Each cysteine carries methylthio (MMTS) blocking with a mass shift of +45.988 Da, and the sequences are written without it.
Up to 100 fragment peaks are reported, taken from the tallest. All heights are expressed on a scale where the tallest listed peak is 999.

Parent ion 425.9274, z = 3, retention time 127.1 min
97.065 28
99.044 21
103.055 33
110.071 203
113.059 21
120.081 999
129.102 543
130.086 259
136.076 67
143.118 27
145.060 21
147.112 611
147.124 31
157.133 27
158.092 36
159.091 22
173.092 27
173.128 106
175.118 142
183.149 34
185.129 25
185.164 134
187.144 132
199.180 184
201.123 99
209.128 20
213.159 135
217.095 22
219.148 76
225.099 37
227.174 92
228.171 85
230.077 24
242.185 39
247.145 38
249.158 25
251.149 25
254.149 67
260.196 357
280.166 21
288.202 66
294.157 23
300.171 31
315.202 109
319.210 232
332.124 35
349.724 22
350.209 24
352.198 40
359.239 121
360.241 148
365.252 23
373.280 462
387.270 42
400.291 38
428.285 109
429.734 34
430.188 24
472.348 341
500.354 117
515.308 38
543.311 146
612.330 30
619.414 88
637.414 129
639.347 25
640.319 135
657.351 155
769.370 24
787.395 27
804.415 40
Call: KVSLDNFVLLK (high)
Calculated mass: 1274.7598 Da; Species: Saccharomyces cerevisiae
Fragment ions: [(120.081, "imm(F)"), (129.102, "y1-H2O"), (130.086, "y1-NH3"), (147.112, "y1"), (173.128, "internal SL-CO"), (185.164, "internal VL-CO"), (187.144, "y3++"), (199.180, "internal LL-CO"), (201.123, "internal SL"), (213.159, "internal VL"), (219.148, "internal FV-CO"), (227.174, "internal LL"), (228.171, "b2"), (230.077, "internal DN"), (242.185, "y2-H2O"), (247.145, "internal FV"), (260.196, "y2"), (315.202, "b3"), (373.280, "y3"), (400.291, "a4"), (428.285, "b4"), (472.348, "y4"), (543.311, "b5"), (619.414, "y5"), (639.347, "b6-H2O"), (657.351, "b6"), (787.395, "b7-NH3"), (804.415, "b7")]

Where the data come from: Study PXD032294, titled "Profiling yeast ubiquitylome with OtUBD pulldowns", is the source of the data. Sampled organism(s): Saccharomyces cerevisiae. The sample: material: whole cell lysate, affinity pulldown eluate; medium: YPD; time: mid-exponential phase. The proteins underwent trypsin digestion. The mass spectrometer used for acquisition was Q Exactive.